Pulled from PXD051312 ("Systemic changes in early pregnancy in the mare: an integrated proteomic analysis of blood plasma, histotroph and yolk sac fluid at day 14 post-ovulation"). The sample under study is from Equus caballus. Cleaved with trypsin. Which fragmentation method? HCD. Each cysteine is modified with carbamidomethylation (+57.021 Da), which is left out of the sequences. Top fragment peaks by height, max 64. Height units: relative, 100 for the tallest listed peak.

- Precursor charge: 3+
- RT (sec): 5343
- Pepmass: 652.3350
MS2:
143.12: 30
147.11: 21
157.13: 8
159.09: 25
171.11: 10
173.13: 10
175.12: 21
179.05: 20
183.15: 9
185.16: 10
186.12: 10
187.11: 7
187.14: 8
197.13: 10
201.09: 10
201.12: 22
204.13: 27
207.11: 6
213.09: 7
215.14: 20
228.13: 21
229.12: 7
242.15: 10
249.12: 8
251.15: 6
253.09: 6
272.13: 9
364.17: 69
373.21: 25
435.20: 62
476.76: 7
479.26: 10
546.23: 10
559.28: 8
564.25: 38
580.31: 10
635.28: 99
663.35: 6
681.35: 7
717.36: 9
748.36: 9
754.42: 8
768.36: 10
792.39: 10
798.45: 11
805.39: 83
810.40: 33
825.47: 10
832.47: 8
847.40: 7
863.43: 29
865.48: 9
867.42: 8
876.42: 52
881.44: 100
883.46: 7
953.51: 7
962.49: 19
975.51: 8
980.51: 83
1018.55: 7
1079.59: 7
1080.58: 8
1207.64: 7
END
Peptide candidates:
1. LDLHTTEAVVAGIAEACGK [confident, 99%]
Formula: C83H139N23O29S
Cleavages seen: 16 of 18
Measured neutral mass: 1953.983 Da
Matched peaks: 147.11 [y1]; 204.13 [y2]; 364.17 [y3]; 435.20 [y4]; 564.25 [y5]; 635.28 [y6]; 748.36 [y7]; 805.39 [y8]; 876.42 [y9]; 229.12 [b2]; 479.26 [b4]; 580.31 [b5]; 681.35 [b6]; 810.40 [b7]; 881.44 [b8]; 980.51 [b9]; 1207.64 [b12]; 186.12 [y2-H2O]; 187.11 [y2-NH3]; 546.23 [y5-H2O]; 663.35 [b6-H2O]; 792.39 [b7-H2O]; 863.43 [b8-H2O]; 962.49 [b9-H2O]; 201.12 [a2]; 143.12 [int(AV-CO)]; 171.11 [int(AV)]; 201.09 [int(EA)]; 228.13 [int(VAG)]; 242.15 [int(AGI)]; 251.15 [int(LH)]; 272.13 [int(AEA)]